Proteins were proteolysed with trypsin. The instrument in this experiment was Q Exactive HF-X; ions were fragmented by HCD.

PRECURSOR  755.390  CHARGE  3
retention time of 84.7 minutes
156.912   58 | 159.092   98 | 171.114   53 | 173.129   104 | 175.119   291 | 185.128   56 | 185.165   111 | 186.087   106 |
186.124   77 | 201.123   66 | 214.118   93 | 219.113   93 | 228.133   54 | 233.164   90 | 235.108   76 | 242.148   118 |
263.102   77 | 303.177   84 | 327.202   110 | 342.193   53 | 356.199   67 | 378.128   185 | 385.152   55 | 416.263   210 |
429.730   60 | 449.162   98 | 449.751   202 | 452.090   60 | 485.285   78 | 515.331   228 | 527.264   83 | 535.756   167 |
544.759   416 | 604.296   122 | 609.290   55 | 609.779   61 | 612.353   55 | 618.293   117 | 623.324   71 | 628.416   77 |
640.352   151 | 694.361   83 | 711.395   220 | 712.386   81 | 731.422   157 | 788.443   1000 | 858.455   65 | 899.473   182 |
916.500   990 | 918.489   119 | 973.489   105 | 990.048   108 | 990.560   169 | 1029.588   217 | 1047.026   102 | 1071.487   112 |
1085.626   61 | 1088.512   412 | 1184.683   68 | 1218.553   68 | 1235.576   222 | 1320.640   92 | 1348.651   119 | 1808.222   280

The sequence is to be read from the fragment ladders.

For the precursor at m/z 755.390 in charge state 3+, the neutral mass is 2263.148 Da.

y ladder, read from the C-terminal end, beginning with water plus a proton (19.018):
y1 175.119: +156.101 = R
y2 303.177: +128.058 = Q
y3 416.263: +113.086 = L/I
y4 515.331: +99.068 = V
y5 628.416: +113.085 = L/I
y6 731.422: +103.006 = C
y7 788.443: +57.021 = G
y8 916.500: +128.057 = Q
y9 1029.588: +113.088 = L/I
MH+ exceeds the last y ion by 1234.57, corresponding to a gap (residues unknown)

b ladder (N-terminus first), start = proton (1.007):
b2 186.087: +185.080 = a gap (could be A + N, or G + Q, in either order)
b3 342.193: +156.106 = R
b5 527.264: +185.071 = a gap (could be A + N, or G + Q, in either order)
b6 640.352: +113.088 = L/I
b7 711.395: +71.043 = A
b8 858.455: +147.060 = F
b9 973.489: +115.034 = D
b10 1088.512: +115.023 = D
b11 1235.576: +147.064 = F
b12 1348.651: +113.075 = L/I

Sequence with mass gaps: [185.080]R[185.071]LAFDDFLQGCLVLQR. L stands for leucine or isoleucine, which have the same mass.

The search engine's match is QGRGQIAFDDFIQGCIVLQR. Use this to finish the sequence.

The gap of 185.080 is QG, calculated 185.080.
The gap of 185.071 is GQ, calculated 185.080.
Its calculated mass is 2263.153 Da, and the precursor gives 2263.148.

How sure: 0.99
Peaks accounted for: y7 788.443, y8 916.500, b10(2+) 544.759, b10 1088.512, y1 175.119, y4 515.331, b11 1235.576, b7 711.395, y9 1029.588, y3 416.263, internal FDD 378.128, y8-NH3 899.473, b10-H2O(2+) 535.756, y6 731.422, b6 640.352, b12 1348.651, internal QI 242.148, b11(2+) 618.293, b10-NH3 1071.487, b2 186.087, b9 973.489, internal AF 219.113, y2 303.177, b7-NH3 694.361, b5 527.264, internal FD 263.102, y5 628.416, internal FD-CO 235.108, b6-NH3 623.324, b11-NH3 1218.553, b7(2+) 356.199, b8 858.455, b11-NH3(2+) 609.779, b8(2+) 429.730, internal IA 185.128, b11-H2O(2+) 609.290, a6 612.353, b3 342.193